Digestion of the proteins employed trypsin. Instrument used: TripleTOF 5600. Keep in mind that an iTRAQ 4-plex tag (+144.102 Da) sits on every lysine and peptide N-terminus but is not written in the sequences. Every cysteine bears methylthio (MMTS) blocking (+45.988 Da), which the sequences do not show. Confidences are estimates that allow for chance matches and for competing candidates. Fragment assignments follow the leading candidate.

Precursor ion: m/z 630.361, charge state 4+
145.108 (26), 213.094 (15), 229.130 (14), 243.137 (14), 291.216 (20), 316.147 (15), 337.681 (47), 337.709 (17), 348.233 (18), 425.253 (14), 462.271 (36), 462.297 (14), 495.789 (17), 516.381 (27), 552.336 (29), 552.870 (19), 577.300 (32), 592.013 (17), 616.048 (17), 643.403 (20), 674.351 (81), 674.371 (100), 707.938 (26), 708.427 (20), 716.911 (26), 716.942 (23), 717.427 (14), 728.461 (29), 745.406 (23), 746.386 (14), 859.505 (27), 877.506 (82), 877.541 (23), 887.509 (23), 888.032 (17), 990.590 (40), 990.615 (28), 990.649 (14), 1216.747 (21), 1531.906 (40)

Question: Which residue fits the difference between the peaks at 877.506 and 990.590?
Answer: That is a gap of 113.084, so it matches leucine or isoleucine (L/I) (residue mass 113.084).

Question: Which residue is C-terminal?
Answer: That is lysine (K).

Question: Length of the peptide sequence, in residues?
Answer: Residues: 19.

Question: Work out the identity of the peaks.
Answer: 291.216 y(1)+, 348.233 y(2)+, 462.271 y(3)+, 577.300 y(4)+, 674.351 y(5)+, 337.681 y(5)++, 745.406 y(6)+, 516.381 b(2)+, 877.506 b(5)+, 990.590 b(6)+, 495.789 b(6)++, 552.336 b(7)++, 1216.747 b(8)+, 716.911 b(10)++, 1531.906 b(11)+, 887.509 b(13)++, 728.461 b(4)-H2O+, 859.505 b(5)-H2O+, 643.403 b(9)-H2O++, 316.147 int(SEV), 145.108 intact tag

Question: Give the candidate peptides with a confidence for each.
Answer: VKETMIILSEVLEAPDNGK (99%)

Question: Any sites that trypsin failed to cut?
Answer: The enzyme failed to cut after K2, giving a count of 1.

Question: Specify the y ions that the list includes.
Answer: y1, y2, y3, y4, y5 and y6.

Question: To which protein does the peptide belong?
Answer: Sucrose synthase 6 (SUS6, Q9FX32), residues 253 to 271 (shared; other genes: 2).

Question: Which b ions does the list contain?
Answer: b2, b5, b6, b7, b8, b10, b11 and b13.